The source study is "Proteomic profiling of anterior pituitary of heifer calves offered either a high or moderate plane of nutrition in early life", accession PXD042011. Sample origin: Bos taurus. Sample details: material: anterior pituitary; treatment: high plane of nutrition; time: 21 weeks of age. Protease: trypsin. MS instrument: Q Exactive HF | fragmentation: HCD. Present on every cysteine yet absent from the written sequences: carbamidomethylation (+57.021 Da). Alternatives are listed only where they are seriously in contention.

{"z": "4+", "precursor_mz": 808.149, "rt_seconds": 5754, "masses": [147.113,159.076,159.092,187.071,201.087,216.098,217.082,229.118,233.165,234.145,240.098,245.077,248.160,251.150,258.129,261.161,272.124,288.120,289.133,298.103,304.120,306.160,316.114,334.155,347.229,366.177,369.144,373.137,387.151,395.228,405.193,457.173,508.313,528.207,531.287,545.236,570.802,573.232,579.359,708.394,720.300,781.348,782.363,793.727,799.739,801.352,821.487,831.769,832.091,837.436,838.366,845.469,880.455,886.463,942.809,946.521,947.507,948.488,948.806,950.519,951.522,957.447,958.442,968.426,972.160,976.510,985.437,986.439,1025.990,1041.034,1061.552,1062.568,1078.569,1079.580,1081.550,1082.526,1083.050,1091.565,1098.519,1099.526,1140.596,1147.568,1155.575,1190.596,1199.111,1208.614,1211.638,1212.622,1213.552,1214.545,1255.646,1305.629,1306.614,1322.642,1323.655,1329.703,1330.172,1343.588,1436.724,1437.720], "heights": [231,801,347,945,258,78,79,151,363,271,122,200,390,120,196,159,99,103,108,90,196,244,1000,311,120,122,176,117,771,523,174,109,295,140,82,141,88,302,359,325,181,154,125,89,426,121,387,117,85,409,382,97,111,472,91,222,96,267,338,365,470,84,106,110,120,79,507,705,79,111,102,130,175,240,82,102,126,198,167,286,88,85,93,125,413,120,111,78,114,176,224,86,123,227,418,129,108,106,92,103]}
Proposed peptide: DAEAWFISQTEELNREVAGHTEQLQISK, very strong, 99%
Share of listed intensity explained: 49%
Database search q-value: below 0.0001
Protein: Keratin, type I cytoskeletal 19 (KRT19, P08728)
Precursor neutral mass: 3228.567 Da
Peak assignments:
147.113 y1 +K
234.145 y2 +S
347.229 y3 +I
845.469 y7
946.521 y8 +T
1140.596 y10 +GH
570.802 y10^2
1211.638 y11 +A
976.510 y17^2
1041.034 y18^2 +E
1091.565 y19^2 +T
1155.575 y20^2 +Q
1199.111 y21^2 +S
799.739 y21^3
1255.646 y22^2 +I
837.436 y22^3
886.463 y23^3 +F
948.488 y24^3 +W
972.160 y25^3 +A
187.071 b2 +DA
316.114 b3 +E
387.151 b4 +A
573.232 b5 +W
720.300 b6 +F
1083.050 y19-NH3^2
1190.596 y21-NH3^2
298.103 b3-H2O
369.144 b4-H2O
159.076 a2
288.120 a3
545.236 a5
201.087 internal AE
216.098 internal SQ
229.118 internal EV
233.165 internal FI-CO
261.161 internal FI
272.124 internal AEA
306.160 internal WF-CO
334.155 internal WF
405.193 internal AWF
159.092 Imm-W
Likely co-fragmented peptide: LHDVNSDGFLDEQELEALFTK, 3+, precursor 807.39. Ions: y2 248.160, b2 251.150, b3 366.177, y3 395.228, y4 508.313, y6 708.394, b7 781.348, b8 838.366, y8 950.519, b9 985.437, b10 1098.519, b11 1213.552, y11 1322.642